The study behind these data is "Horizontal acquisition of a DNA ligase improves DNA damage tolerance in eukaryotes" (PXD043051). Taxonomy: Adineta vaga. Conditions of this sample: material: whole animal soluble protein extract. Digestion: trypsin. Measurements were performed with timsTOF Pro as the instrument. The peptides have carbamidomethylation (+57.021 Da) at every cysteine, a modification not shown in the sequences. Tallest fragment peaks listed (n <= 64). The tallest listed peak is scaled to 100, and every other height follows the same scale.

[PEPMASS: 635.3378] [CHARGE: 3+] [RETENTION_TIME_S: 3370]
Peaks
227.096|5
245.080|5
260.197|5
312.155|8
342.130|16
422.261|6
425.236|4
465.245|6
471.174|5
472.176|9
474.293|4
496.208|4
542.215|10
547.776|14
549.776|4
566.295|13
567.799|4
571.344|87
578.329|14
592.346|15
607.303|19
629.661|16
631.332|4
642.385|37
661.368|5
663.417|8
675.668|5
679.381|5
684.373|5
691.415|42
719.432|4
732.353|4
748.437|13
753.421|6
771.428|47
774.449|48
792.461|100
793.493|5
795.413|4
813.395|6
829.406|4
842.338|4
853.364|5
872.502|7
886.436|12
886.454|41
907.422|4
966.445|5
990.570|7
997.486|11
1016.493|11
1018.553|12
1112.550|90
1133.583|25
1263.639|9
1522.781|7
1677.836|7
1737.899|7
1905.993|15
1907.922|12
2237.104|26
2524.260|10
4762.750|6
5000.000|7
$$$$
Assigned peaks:
y2: 260.197
y4: 474.293
y5: 571.344
y6: 642.385
y7: 771.428
y8: 886.454
y10: 1112.550
y11^2: 607.303
y15: 1677.836
b5: 592.346
b6: 691.415
b7: 792.461
b9: 1018.553
b10: 1133.583
y7-H2O: 753.421
y9-H2O: 997.486
y10-H2O^2: 547.776
b7-H2O: 774.449
a6: 663.417
a9: 990.570
prec-NH3^3: 629.661
int. ED: 245.080
int. PVD: 312.155
int. PED: 342.130
int. IHDV: 465.245
int. PEDE: 471.174
Call: LIIHDVTPEDEAPVDIK
Confidence: 0.99
Modifications: none
Elemental formula: C85H138N20O29
Monoisotopic mass: 1902.9939 Da
Precursor error: -1.2 ppm
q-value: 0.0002
Residues the ladder does not order: I3-D5, P8-E9, V14-D15, I16-K17